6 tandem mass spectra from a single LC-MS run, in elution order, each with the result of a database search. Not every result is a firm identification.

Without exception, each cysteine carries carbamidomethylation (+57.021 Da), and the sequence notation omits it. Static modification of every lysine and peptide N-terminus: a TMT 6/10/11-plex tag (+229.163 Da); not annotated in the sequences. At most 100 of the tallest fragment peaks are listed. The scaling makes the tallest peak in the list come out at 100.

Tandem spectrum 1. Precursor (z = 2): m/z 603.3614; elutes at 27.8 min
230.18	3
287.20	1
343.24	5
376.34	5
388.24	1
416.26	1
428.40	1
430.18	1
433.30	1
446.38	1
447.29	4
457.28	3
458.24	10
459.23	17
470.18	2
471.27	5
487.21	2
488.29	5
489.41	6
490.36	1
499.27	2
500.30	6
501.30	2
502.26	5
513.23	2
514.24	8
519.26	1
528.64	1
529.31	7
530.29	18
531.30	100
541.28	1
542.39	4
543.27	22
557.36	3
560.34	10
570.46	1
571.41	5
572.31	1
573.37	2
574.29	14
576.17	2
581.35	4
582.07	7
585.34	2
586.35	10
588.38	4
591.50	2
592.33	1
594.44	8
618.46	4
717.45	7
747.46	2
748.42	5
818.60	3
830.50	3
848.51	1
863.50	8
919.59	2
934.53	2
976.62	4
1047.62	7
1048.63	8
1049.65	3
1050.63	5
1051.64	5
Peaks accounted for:
- 376.34: y1
- 459.23: b3
- 489.41: y2
- 490.36: y2 iso1
- 560.34: a4
- 588.38: b4
- 594.44: prec-H2O++
- 618.46: y3
- 717.45: b5
- 747.46: y4
- 818.60: y5
- 830.50: b6
Ranked matches:
- GTAEELK: 0.85
Mods: only the fixed ones; Calculated mass: 1204.7069 Da; Bonds covered: 5 of 6

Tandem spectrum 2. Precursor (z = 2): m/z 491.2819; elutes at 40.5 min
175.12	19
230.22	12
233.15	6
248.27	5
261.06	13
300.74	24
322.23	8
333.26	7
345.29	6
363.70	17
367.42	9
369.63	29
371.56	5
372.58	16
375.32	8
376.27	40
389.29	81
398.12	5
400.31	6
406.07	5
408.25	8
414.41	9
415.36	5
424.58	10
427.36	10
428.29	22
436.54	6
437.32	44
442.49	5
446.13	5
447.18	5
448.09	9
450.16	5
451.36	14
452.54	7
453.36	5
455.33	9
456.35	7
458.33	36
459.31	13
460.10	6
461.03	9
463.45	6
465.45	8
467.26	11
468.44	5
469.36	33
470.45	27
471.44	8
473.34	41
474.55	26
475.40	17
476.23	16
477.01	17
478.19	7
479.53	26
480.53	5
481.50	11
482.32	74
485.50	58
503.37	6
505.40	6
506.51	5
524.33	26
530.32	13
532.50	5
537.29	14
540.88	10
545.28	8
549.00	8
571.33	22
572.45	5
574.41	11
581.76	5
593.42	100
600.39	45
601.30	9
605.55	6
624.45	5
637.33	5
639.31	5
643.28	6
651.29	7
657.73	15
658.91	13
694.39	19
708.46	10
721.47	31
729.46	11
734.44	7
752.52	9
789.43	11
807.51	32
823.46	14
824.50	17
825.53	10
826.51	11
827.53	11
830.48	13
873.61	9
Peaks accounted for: nothing assigned
Ranked matches: unknown

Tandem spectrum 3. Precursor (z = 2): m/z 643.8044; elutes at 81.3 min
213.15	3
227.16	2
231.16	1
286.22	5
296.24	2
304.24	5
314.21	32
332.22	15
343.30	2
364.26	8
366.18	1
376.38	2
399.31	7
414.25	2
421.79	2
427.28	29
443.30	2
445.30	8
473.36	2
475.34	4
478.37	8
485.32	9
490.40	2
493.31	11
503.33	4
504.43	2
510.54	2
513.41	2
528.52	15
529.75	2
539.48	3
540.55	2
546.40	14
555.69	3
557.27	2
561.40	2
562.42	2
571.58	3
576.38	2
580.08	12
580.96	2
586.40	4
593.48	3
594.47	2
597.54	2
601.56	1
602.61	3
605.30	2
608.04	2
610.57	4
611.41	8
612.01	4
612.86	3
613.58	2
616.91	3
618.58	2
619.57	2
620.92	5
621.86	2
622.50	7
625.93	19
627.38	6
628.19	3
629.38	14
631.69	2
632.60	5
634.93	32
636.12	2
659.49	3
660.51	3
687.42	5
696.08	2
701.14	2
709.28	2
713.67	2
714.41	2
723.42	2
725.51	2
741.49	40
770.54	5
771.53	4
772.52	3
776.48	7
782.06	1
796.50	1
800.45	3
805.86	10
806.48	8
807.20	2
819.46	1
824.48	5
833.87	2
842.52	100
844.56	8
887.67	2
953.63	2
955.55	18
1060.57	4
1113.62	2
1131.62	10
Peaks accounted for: nothing assigned
Ranked matches: unknown

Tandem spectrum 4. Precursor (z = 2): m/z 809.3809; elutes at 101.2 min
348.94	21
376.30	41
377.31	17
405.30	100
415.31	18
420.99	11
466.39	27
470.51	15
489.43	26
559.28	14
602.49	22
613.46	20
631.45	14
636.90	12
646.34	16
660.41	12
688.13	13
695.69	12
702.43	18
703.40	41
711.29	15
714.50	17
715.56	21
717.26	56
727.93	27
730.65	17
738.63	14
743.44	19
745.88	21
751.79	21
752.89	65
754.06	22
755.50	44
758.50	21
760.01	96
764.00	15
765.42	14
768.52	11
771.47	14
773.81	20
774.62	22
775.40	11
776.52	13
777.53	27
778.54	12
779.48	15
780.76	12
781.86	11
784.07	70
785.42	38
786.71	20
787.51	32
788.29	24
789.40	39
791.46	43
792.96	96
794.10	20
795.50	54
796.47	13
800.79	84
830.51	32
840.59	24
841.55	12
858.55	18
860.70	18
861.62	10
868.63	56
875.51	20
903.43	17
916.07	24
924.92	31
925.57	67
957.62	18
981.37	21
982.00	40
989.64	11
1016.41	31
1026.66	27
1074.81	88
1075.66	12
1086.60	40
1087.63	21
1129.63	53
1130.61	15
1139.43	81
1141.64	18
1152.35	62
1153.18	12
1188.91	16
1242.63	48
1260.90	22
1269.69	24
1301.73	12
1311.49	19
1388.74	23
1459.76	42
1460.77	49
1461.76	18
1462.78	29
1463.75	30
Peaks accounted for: nothing assigned
Ranked matches: no peptide assigned

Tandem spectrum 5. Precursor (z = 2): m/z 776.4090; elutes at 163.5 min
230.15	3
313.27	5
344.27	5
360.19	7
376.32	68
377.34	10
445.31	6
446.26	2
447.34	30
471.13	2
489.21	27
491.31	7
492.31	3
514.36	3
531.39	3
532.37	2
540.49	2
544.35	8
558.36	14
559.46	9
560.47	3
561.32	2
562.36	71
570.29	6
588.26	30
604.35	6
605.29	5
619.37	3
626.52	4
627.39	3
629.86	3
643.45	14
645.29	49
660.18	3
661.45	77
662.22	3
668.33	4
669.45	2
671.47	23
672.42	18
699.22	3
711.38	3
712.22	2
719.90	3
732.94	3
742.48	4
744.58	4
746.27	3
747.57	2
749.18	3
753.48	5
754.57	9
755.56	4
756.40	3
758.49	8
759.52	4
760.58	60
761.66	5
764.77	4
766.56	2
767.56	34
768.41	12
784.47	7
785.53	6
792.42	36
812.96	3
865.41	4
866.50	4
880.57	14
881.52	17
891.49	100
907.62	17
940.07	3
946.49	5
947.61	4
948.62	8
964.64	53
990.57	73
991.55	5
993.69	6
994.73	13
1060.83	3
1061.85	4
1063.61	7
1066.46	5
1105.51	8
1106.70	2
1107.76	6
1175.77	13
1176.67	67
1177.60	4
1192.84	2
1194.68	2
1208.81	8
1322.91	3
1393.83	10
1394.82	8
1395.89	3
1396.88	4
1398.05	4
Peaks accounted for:
- 376.32: y1
- 377.34: b1
- 491.31: y2
- 588.26: b3-H2O or y9++
- 643.45: y4-H2O
- 661.45: y4
- 767.56: prec-H2O++
- 891.49: b6
- 948.62: b7
- 1175.77: y9
- 1176.67: b9
- 1177.60: b9 iso1
Ranked matches:
- M[+15.9949]DNAVDGLDK: 0.60
- M[+15.9949]DNADVGLDK: 0.20
The peaks leave doubt about the order of one residue pair.

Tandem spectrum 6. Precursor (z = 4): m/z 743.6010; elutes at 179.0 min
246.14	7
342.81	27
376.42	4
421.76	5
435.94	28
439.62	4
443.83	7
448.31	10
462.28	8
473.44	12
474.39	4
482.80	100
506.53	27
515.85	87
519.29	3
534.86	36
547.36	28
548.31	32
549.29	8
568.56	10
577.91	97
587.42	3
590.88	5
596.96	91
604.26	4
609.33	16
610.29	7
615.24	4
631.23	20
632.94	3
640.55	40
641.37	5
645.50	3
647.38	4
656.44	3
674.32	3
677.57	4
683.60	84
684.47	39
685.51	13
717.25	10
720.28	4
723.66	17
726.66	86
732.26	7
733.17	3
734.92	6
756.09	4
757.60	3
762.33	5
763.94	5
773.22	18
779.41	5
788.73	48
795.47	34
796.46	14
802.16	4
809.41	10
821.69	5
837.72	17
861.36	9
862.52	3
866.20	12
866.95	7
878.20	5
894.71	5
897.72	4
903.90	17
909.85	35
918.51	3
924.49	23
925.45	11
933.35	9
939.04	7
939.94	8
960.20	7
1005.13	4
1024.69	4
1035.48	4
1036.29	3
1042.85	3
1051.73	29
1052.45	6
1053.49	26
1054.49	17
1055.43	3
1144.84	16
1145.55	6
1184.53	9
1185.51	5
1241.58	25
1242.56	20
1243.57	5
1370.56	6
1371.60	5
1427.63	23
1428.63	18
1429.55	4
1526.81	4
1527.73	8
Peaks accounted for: nothing assigned
Ranked matches: none found

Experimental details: The origin of the sample is Homo sapiens. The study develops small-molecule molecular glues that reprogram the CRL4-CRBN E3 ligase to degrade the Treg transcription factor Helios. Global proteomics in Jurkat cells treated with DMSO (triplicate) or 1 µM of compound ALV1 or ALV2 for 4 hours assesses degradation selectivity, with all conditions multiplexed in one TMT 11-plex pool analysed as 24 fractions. Experimental condition: run type: fraction series; strain: Jurkat; material: cells; health: T-cell acute lymphoblastic leukemia cell line; time: 4 hours; tmt channels: vehicle (DMSO) x3, ALV1 1 µM, ALV2 1 µM; fraction: 22. Cleaved with trypsin. Instrument = Orbitrap Fusion Lumos; fragmentation = CID. Fragments were measured at unit resolution, so match them within 0.5 m/z.